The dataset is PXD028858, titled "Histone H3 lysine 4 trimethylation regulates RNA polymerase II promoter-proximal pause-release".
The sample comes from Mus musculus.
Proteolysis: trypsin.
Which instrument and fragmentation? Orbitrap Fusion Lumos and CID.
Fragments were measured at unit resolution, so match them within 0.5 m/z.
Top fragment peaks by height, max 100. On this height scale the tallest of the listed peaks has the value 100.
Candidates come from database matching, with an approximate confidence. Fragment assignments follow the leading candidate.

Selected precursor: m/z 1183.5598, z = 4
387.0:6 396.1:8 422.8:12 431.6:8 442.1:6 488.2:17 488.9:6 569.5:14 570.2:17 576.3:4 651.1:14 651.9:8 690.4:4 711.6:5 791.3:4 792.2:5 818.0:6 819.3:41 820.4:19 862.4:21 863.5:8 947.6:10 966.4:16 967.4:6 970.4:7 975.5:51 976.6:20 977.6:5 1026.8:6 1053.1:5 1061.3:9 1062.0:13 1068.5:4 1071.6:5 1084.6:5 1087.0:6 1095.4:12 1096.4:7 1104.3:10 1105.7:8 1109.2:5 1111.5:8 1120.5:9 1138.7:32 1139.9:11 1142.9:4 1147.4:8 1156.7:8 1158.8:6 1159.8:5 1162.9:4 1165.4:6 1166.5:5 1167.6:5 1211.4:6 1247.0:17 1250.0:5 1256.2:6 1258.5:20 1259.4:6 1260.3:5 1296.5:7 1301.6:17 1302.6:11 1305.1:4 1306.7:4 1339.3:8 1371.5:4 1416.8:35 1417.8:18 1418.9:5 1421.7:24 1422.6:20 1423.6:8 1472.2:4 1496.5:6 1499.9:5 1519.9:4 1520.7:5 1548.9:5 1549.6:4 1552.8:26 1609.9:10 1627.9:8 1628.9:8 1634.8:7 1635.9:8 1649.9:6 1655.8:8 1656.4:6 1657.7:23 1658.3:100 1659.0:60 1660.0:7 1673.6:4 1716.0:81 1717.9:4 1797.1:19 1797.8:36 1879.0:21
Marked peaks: y7 = 819.3; y8 +M[+15.9949] = 966.4; y9 +E = 1095.4; y10 +Y = 1258.5; y11 +Y = 1421.7; y12 +V = 1520.7; y13 +N = 1634.8; y13²⁺ = 818.0; y20²⁺ = 1247.0; y28²⁺ = 1657.7; y30²⁺ +YD = 1797.1; b3 +[+304.2071]-VTA = 576.3; b4 +N = 690.4; b6 +TA = 862.4; b7 +I = 975.5; b8 +Y = 1138.7; b9 +Y = 1301.6; b10 +D = 1416.8; b12 +PN = 1627.9; b25²⁺ = 1548.9; y4-H2O = 442.1; a7 = 947.6; b8-H2O or b18²⁺ = 1120.5; y7 M+1 = 820.4; b6 M+1 = 863.5; y8 M+1 = 967.4; b7 M+1 = 976.6; y9 M+1 = 1096.4; y10 M+1 = 1259.4; b9 M+1 = 1302.6; b10 M+1 = 1417.8; y11 M+1 = 1422.6; b12 M+1 = 1628.9; y13 M+1 = 1635.9
Best hit: [+304.2071]-VTANTAIYYDPNPQSTVVAEDQEWVNVYYEM[+15.9949]PDFDVAR via the M+1 peak
How sure: 40%
Next best: [+304.2071]-VTANTAIYYDPNPQSTVVAEDQ[+0.9840]EWVNVYYEM[+15.9949]PDFDVAR (confidence 35%); [+304.2071]-VTANTAIYYDPNPQSTVVAEDQEWVN[+0.9840]VYYEM[+15.9949]PDFDVAR (confidence 5%); other (confidence 20%)